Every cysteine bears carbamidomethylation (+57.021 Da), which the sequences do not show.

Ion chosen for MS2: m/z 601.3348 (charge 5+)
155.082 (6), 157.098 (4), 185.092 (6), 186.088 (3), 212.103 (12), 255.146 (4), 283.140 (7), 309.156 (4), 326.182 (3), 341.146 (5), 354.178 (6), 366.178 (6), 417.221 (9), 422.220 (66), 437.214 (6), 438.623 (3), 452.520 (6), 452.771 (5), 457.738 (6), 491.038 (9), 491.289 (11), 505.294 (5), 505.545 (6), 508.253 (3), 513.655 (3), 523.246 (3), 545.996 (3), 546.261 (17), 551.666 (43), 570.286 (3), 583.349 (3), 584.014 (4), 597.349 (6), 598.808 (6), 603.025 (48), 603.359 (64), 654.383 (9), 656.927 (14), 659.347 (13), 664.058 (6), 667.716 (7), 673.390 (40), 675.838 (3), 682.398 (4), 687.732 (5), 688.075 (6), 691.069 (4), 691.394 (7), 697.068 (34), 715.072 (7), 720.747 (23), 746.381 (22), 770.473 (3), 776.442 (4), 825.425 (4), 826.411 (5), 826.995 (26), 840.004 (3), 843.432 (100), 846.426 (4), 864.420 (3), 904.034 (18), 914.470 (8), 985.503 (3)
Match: RKKKKKHHLQPENPGPGGAAPSLEQNR
Match confidence: near certain
Chemical formula: C129H216N46O37 | Precursor mass error: -1.9 ppm | Intensity explained: 83% | Protein: Ribosomal RNA processing protein 1 homolog B (RRP1B, Q14684) | Taxon: Homo sapiens | Precursor neutral mass: 3001.638 Da | Stretches of unproven order: R1-Q10, P11-E12, P16-G17, Q25-R27
Peak assignments:
y3: 417.22
y4: 546.26
y5: 659.35
y6: 746.38
y7: 843.43
y7²⁺: 422.22
y8: 914.47
y8²⁺: 457.74
y9: 985.50
y12²⁺: 598.81
y14²⁺: 675.84
b10²⁺: 656.93
b12³⁺: 513.66
b13²⁺: 827.00
b13³⁺: 551.67
b14³⁺: 584.01
b15²⁺: 904.03
b15³⁺: 603.03
b17³⁺: 654.38
b18³⁺: 673.39
b19³⁺: 697.07
b20³⁺: 720.75
y7-H2O: 825.43
y7-NH3: 826.41
PG internal: 155.08
PS-CO internal: 157.10
PS internal: 185.09
GGA internal: 186.09
NP internal: 212.10
PGGA internal: 283.14
PGPG internal: 309.16
PEN internal: 341.15
PGGAA internal: 354.18
NPGP internal: 366.18
PGPGGA internal: 437.21
b15³⁺ M+1: 603.36

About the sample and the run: The sample under study is from Homo sapiens. Sample details: extract: K-GG peptide immunoprecipitation. Digestion: trypsin. Acquired with HCD fragmentation.